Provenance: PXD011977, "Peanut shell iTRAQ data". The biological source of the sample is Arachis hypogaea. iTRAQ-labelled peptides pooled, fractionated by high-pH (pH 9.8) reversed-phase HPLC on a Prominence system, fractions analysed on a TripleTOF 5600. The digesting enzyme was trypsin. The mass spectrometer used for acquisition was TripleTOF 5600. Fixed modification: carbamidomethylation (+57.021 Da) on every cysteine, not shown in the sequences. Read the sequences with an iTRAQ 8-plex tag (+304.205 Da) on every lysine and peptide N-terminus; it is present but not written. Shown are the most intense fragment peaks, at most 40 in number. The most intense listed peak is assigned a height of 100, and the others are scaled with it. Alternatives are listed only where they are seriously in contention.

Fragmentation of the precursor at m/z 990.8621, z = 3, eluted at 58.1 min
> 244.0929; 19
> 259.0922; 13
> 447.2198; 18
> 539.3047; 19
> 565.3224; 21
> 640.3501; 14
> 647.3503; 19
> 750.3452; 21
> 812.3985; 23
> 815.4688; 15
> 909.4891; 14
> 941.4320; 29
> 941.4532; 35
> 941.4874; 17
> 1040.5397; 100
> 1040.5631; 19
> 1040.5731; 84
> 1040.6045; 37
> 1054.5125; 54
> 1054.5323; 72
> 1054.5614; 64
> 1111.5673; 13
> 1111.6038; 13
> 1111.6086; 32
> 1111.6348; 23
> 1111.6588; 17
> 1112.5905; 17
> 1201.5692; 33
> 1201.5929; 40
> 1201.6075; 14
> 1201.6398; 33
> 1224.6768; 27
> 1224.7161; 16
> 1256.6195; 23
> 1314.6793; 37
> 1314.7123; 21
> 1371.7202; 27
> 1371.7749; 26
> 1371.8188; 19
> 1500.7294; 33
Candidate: YATGDEIFLADVFLAPQLHAAFTR (99%)
Mass error: +1.7 ppm; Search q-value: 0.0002; Measured neutral mass: 2969.564 Da
Assigned peaks: 447.2198 [int(FLAD)] | 539.3047 [b2] | 640.3501 [b3] | 812.3985 [b5] | 941.4532 [b6] | 1040.5631 [y9] | 1054.5323 [b7] | 1111.6038 [y10] | 1201.6075 [b8] | 1224.6768 [y11] | 1314.6793 [b9] | 1371.7749 [y12] | 1500.7294 [b11]